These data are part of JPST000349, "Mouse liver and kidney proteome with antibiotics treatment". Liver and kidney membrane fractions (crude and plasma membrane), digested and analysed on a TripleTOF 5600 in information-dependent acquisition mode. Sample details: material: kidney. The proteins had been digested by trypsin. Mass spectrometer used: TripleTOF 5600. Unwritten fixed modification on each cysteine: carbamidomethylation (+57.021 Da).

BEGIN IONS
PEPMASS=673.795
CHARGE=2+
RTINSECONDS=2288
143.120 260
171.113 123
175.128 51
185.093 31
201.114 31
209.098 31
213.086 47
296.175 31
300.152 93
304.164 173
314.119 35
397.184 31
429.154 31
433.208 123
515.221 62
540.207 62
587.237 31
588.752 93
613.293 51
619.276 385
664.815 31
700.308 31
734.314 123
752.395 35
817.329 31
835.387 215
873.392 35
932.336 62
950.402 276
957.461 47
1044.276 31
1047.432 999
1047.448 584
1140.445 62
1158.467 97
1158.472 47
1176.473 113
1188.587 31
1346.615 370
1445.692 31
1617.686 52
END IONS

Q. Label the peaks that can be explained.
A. 143.120 -> a2, 171.113 -> b2, 185.093 -> int(PD-28), 213.086 -> int(PD), 300.152 -> b3, 304.164 -> y2, 433.208 -> y3, 515.221 -> y8-18^2, 588.752 -> y9^2, 613.293 -> b6, 619.276 -> y4, 734.314 -> y5, 950.402 -> y7, 1047.432 -> y8, 1158.472 -> y9-18, 1176.473 -> y9

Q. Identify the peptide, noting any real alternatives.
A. GLEPDTDWEER [almost certain, 99%]

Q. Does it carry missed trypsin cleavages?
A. No missed sites.

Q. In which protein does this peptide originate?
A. Aquaporin-2 (Aqp2, P56402), residues 239 to 249.

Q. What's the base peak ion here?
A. m/z 1047.432, ion y8, the last 8 residues (PDTDWEER), charge 1+.

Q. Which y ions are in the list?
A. y2, y3, y4, y5, y7, y8 and y9.